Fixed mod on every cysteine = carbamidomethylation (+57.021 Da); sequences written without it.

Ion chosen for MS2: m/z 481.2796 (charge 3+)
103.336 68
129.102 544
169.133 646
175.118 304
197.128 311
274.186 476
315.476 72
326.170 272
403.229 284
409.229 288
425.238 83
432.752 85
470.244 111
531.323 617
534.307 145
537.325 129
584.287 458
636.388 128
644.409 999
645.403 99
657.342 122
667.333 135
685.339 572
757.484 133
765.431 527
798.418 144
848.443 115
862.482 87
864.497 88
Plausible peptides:
  RNQANTILKEVR 99%
Modifications: none; Formula: C60H108N22O19; Theoretical neutral mass: 1440.8161 Da; Precursor mass error: +0.6 ppm; Intensity explained: 52%; Backbone bonds with an ion: 8 of 11; Residues whose order the peaks leave open: R1-A4
Interpreted peaks: y1 at 175.12; y2 at 274.19; y3 at 403.23; b4 at 470.24; y4 at 531.32; b5 at 584.29; y5 at 644.41; a6 at 657.34; b6 at 685.34; y6 at 757.48; b7 at 798.42

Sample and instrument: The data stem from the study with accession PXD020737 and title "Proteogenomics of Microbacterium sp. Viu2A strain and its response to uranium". The sample material stems from Microbacterium sp. Recorded for this sample: strain: Viu2A. Digestion protease: trypsin. Instrument | Q Exactive HF.